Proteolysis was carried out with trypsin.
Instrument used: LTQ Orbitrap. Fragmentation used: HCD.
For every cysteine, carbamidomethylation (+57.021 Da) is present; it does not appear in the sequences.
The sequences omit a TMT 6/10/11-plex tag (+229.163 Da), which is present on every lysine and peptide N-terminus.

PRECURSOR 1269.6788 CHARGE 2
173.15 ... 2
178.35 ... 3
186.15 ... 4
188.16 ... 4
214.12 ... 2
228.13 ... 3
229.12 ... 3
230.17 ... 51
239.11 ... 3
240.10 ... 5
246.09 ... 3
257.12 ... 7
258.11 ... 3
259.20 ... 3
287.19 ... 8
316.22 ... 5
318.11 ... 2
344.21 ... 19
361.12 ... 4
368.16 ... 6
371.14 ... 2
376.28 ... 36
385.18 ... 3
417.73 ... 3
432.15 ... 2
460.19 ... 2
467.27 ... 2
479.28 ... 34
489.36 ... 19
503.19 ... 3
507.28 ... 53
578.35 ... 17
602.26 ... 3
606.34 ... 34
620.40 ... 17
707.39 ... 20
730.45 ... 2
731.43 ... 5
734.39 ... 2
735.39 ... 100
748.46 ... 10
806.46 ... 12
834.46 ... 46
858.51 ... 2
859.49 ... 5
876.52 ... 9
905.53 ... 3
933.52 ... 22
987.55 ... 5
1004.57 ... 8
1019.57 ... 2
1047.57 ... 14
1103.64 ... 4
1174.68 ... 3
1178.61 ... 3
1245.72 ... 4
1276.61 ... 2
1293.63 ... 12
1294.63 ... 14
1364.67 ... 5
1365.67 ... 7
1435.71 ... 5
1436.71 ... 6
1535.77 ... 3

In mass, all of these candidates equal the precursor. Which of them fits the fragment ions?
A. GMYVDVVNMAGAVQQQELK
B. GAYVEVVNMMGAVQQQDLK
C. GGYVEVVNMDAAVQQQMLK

Final answer: C, GGYVEVVNMDAAVQQQMLK.

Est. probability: 99%
Fragment matches:
376.28	y1
489.36	y2
620.40	y3
748.46	y4
876.52	y5
1004.57	y6
1103.64	y7
1174.68	y8
1245.72	y9
287.19	b1
344.21	b2
507.28	b3
606.34	b4
735.39	b5
834.46	b6
933.52	b7
1047.57	b8
1178.61	b9
1293.63	b10
1364.67	b11
1435.71	b12
730.45	y4-18
731.43	y4-17
859.49	y5-17
987.55	y6-17
1276.61	b10-17
259.20	a1
316.22	a2
479.28	a3
578.35	a4
707.39	a5
806.46	a6
905.53	a7
1019.57	a8
214.12	int. VN
228.13	int. VQ
229.12	int. VE
246.09	int. NM
257.12	int. QQ
258.11	int. DAA
318.11	int. MDA
361.12	int. NMD
385.18	int. QQQ
432.15	int. NMDA
460.19	int. VNMD
230.17	whole tag
1294.63	b10 M+1
1365.67	b11 M+1
1436.71	b12 M+1